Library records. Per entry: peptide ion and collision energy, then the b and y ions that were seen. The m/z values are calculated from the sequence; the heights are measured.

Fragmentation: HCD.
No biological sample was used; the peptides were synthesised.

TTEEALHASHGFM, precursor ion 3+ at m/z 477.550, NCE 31
150.058 999 y1+
203.103 519 b2+
297.127 180 y2+
393.671 140 y7++
450.213 80 y8++
485.732 120 y9++
491.207 70 y4+
550.253 280 y10++
567.762 90 b11++
578.239 120 y5+
614.774 500 y11++
649.276 260 y6+
665.298 370 y12++
786.335 300 y7+
899.419 100 y8+
970.456 90 y9+
1099.499 70 y10+

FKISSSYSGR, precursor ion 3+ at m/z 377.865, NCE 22
160.090 40 y3++
175.119 40 y1+
232.140 150 y2+
241.622 120 y4++
276.171 40 b2+
282.163 10 b5++
285.138 20 y5++
319.172 999 y3+
325.679 20 b6++
389.255 20 b3+
476.287 40 b4+
482.236 430 y4+
492.759 70 y9++
563.319 40 b5+
569.268 100 y5+
650.351 170 b6+
656.300 20 y6+
743.332 20 y7+
813.414 20 b7+

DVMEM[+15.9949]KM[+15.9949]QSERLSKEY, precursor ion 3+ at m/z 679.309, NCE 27
182.081 666 y1+
215.103 888 b2+
311.124 166 y2+
346.143 166 b3+
398.222 55 y6++
439.219 55 y3+
475.186 111 b4+
506.259 55 y8++
526.251 111 y4+
570.288 55 y9++
643.806 277 y10++
707.853 333 y11++
755.839 166 b12++
781.371 444 y12++
845.892 610 y13++
863.402 500 b14++
911.413 999 y14++
927.923 333 b15++

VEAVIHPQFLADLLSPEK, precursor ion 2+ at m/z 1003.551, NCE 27
300.155 111 b3+
373.208 444 y3+
399.224 222 b4+
460.240 222 y4+
512.308 111 b5+
649.367 555 b6+
686.408 111 y6+
747.901 444 y13++
804.443 222 y14++
889.496 222 y16++
1320.695 111 b12+
1357.736 999 y12+
1494.795 333 y13+
1546.863 111 b14+
1633.895 222 b15+

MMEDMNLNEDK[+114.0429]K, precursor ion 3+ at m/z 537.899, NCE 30
147.113 170 y1+
195.129 50 y2++
263.088 290 b2+
374.185 50 y5++
389.251 470 y2+
392.131 100 b3+
430.727 380 y6++
504.278 340 y3+
507.158 410 b4+
553.269 50 y8++
610.782 30 y9++
633.320 559 y4+
638.198 160 b5+
675.304 50 y10++
740.824 100 y11++
747.363 999 y5+
752.241 280 b6+
860.447 380 y6+
865.325 60 b7+
974.490 140 y7+
1105.531 40 y8+
1220.558 60 y9+

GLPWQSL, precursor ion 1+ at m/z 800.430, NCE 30
268.166 30 b3+
347.193 110 y3+
454.245 30 b4+
533.272 20 y4+
582.303 160 b5+
630.325 999 y5+
669.336 80 b6+

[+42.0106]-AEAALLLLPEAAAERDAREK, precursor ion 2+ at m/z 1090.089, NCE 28
314.135 90 b3+
385.172 250 b4+
432.257 30 y3+
498.256 400 b5+
503.294 999 y4+
558.791 90 y10++
611.340 509 b6+
618.321 60 y5+
671.839 130 y12++
724.424 320 b7+
728.381 80 y13++
774.422 100 y6+
784.923 40 y14++
837.508 80 b8+
841.465 40 y15++
898.007 30 y16++
933.526 20 y17++
952.515 170 b18++
969.044 320 y18++
1017.037 310 b19++
1033.566 30 y19++
1116.576 100 y10+
1342.671 160 y12+
1568.839 20 y14+
1676.885 330 b16+

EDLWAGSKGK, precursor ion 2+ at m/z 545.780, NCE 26
147.113 30 y1+
204.134 80 y2+
245.077 390 b2+
332.229 30 y3+
358.161 320 b3+
367.203 90 y7++
419.261 60 y4+
423.745 360 y8++
476.283 519 y5+
481.259 120 y9++
544.240 110 b4+
547.320 999 y6+
615.277 90 b5+
733.399 639 y7+
846.483 160 y8+
944.447 30 b9+
961.510 30 y9+

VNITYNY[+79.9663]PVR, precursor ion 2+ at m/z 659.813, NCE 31
175.119 100 y1+
214.119 819 b2+
327.203 100 b3+
371.240 140 y3+
428.250 50 b4+
446.192 60 y6++
496.716 40 y7++
553.258 10 y8++
614.270 110 y4+
728.313 380 y5+
891.376 719 y6+
948.386 30 b7+
992.424 999 y7+
1105.508 320 y8+
1219.551 40 y9+

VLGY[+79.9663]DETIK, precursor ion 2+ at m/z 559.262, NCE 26
147.113 20 y1+
213.160 250 b2+
270.181 20 b3+
361.245 20 y3+
453.186 40 y7++
490.287 20 y4+
509.728 380 y8++
605.314 20 y5+
848.344 30 y6+
905.365 999 y7+
1018.449 130 y8+

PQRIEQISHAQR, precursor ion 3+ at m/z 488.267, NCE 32
175.119 330 y1+
226.119 110 b2+
256.140 420 y4++
299.656 360 y5++
303.178 100 y2+
312.677 120 b5++
356.198 70 y6++
374.215 549 y3+
376.706 769 b6++
382.220 80 b3+
433.248 70 b7++
476.764 90 b8++
511.274 749 y4+
545.294 120 b9++
580.812 70 b10++
598.306 999 y5+
619.342 80 y10++
624.346 340 b5+
644.841 40 b11++
683.371 360 y11++
711.390 180 y6+
752.405 639 b6+
839.448 50 y7+
865.489 160 b7+
952.521 170 b8+

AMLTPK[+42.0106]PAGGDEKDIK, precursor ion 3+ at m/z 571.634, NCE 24
147.113 10 y1+
203.085 180 b2+
260.197 90 y2+
316.169 80 b3+
417.217 90 b4+
515.264 30 y10++
600.317 30 y11++
648.843 999 y12++
699.367 529 y13++
747.388 30 y6+
755.909 420 y14++
821.429 20 y15++
861.431 20 y8+
1029.521 150 y10+
1296.679 20 y12+